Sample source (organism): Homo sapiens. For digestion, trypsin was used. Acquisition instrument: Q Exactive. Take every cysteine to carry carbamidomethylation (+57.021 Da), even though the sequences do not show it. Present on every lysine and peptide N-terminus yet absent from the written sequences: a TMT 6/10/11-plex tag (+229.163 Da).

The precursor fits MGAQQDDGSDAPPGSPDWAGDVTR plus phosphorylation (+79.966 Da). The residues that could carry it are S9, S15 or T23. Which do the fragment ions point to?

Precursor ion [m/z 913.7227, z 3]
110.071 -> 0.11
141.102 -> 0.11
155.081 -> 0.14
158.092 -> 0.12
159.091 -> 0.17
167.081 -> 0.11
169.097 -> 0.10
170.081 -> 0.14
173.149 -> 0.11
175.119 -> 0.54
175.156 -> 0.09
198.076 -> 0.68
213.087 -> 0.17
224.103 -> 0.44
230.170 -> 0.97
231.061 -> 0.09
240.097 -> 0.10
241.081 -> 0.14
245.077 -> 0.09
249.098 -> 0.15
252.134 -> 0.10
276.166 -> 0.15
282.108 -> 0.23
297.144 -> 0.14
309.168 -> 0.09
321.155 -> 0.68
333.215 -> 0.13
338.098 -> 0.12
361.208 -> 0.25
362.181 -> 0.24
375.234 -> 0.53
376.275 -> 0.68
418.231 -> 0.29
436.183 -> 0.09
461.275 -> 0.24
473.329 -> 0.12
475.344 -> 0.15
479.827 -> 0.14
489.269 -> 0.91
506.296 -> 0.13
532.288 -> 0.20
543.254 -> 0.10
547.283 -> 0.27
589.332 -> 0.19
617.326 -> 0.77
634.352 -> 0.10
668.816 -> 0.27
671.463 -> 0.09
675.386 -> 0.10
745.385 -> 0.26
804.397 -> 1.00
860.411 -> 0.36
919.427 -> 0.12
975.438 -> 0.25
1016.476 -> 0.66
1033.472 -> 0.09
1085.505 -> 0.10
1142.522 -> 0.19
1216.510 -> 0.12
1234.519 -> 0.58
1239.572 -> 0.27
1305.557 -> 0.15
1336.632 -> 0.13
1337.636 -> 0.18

S15 is the modified position, so the peptide reads MGAQQDDGSDAPPGS[+79.9663]PDWAGDVTR. S15 accounts for b10+ at 1234.519 and b11+ at 1305.557, which S9 cannot do. Ion(s) y3+ at 375.234, y7+ at 804.397 and y9+ at 1016.476: match for S15, no match for T23.

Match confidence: 99%
Peak identities:
m/z 141.102: int AP-CO
m/z 155.081: int PG
m/z 158.092: y1-NH3+
m/z 159.091: W immonium
m/z 169.097: int AP
m/z 175.119: y1+
m/z 213.087: int PD
m/z 230.170: intact tag
m/z 231.061: int DD
m/z 252.134: int PPG
m/z 276.166: y2+
m/z 333.215: a1+
m/z 361.208: b1+
m/z 375.234: y3+
m/z 418.231: b2+
m/z 461.275: a3+
m/z 489.269: b3+
m/z 543.254: y10-H3PO4++
m/z 547.283: y5+
m/z 589.332: a4+
m/z 617.326: b4+
m/z 668.816: y13-H3PO4++
m/z 745.385: b5+
m/z 804.397: y7+
m/z 860.411: b6+
m/z 919.427: y8+
m/z 975.438: b7+
m/z 1016.476: y9+
m/z 1085.505: y10-H3PO4+
m/z 1142.522: y11-H3PO4+
m/z 1216.510: b10-H2O+
m/z 1234.519: b10+
m/z 1239.572: y12-H3PO4+
m/z 1305.557: b11+
m/z 1336.632: y13-H3PO4+
m/z 1337.636: y13-H3PO4+ M+1